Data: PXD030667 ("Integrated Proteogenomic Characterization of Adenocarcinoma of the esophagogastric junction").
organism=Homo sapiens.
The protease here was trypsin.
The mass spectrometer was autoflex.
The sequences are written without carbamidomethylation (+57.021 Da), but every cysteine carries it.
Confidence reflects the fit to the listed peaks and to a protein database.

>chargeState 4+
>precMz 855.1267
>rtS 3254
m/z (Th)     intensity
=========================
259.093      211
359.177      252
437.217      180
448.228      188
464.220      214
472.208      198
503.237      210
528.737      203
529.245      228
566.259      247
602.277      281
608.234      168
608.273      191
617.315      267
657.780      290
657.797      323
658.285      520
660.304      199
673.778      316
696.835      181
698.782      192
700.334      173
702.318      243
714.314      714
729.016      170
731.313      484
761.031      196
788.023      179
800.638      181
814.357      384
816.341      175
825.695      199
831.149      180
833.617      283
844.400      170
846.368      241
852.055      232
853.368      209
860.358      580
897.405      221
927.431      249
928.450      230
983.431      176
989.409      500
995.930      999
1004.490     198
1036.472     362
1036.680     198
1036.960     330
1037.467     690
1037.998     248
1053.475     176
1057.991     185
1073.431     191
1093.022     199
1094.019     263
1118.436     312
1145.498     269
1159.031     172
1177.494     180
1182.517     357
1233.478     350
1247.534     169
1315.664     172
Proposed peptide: MTHPEFAIEEELPRT[Phospho]PLLDEEEEENPDK - fairly high, 90%
Formula: C144H222N35O57PS | Mass error: -6.7 ppm | Explained intensity: 41% | Backbone bonds with an ion: 12 of 27 | Source protein: Plasma membrane calcium-transporting ATPase 4 (ATP2B4, P23634) | Protein positions: 1167-1194 | Neutral mass: 3416.478 Da | Cleavage: one end was not made by the enzyme | Residues whose order the peaks leave open: M1-A7, P13-L17, E24-K28
Peaks accounted for: 464.220 b8^2, 528.737 b9^2, 602.277 y5, 608.234 y10-18^2, 657.780 b11^2, 673.778 y11^2, 714.314 b12^2, 729.016 b18^3, 731.313 y6, 788.023 y19^3, 814.357 b7, 853.368 b21^3, 860.358 y7, 927.431 b8, 989.409 y8, 995.930 y16^2, 1036.472 b17^2, 1093.022 b18^2, 1118.436 y9, 1233.478 y10